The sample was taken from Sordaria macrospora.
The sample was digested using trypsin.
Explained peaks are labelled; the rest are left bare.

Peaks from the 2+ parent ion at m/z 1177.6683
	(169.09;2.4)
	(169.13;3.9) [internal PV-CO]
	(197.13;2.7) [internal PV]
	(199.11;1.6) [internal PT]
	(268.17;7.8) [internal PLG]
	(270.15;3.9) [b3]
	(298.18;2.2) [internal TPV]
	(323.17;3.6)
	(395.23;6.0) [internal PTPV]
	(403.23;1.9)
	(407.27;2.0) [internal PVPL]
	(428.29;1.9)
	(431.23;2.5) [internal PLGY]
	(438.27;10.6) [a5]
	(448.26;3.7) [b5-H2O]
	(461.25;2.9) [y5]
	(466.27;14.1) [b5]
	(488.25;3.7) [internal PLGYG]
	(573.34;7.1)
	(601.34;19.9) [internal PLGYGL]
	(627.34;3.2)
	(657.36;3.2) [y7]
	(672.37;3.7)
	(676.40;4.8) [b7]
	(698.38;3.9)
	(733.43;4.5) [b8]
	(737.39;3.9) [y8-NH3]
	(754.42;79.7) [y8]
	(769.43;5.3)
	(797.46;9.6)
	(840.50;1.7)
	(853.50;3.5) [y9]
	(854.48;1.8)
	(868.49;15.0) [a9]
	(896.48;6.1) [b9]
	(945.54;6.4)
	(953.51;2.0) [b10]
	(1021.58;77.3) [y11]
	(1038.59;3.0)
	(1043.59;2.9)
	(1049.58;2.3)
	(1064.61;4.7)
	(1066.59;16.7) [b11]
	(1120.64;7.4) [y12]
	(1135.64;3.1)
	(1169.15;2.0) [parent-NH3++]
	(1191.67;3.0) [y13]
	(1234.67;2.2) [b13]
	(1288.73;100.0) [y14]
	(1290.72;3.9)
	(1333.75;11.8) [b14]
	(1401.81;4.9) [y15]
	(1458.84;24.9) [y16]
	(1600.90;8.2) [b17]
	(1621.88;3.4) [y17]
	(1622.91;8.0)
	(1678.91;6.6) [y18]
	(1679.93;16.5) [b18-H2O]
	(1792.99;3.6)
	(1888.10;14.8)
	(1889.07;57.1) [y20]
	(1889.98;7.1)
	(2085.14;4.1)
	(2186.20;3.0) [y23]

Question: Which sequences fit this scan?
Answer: APTPVPLGYGLPAVPAVPPVGAASR [near certain]

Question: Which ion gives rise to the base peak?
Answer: Assignment for m/z 1288.73: y14, i.e. the last 14 residues (PAVPAVPPVGAASR), charge 1+.

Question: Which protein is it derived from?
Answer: Uncharacterized protein (SMACR_08461, A0A8S8ZEN4), residues 364 to 388.